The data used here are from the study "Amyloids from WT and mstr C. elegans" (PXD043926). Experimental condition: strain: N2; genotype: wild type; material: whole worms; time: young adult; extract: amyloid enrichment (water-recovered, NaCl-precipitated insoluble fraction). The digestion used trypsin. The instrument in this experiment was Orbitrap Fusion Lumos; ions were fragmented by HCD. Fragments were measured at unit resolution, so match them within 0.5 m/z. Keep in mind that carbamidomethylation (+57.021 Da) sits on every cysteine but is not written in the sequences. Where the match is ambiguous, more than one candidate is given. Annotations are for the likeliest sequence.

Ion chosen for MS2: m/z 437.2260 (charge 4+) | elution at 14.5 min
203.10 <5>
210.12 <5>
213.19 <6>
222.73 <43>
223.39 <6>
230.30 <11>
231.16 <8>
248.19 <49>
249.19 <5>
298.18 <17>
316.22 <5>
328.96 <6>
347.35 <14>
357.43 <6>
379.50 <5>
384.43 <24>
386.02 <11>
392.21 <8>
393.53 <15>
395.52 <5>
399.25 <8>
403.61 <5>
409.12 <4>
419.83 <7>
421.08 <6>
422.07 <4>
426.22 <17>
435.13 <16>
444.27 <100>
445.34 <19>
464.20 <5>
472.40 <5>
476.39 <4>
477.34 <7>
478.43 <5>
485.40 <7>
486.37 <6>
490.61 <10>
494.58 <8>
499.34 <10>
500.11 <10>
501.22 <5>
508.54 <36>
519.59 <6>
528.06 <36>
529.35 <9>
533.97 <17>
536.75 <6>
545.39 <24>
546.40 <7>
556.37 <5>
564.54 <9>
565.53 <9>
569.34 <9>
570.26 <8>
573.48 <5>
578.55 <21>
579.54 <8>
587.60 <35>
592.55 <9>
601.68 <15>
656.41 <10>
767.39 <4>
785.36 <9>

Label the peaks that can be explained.
222.73: y4++ | 248.19: y2 | 347.35: y3 | 384.43: b8-H2O++ | 393.53: b8++ | 399.25: b5 | 444.27: y4 | 445.34: y4 M+1 | 499.34: b10-H2O++ | 508.54: b10++ | 545.39: y5 | 546.40: y5 M+1 | 592.55: b11-H2O++ | 656.41: b7 | 767.39: b8-H2O | 785.36: b8

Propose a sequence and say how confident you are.
#1 AGRGGEKETEWTPVTK, confident

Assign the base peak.
For m/z 444.27, the assignment is y4: the last 4 residues (PVTK), charge 1+.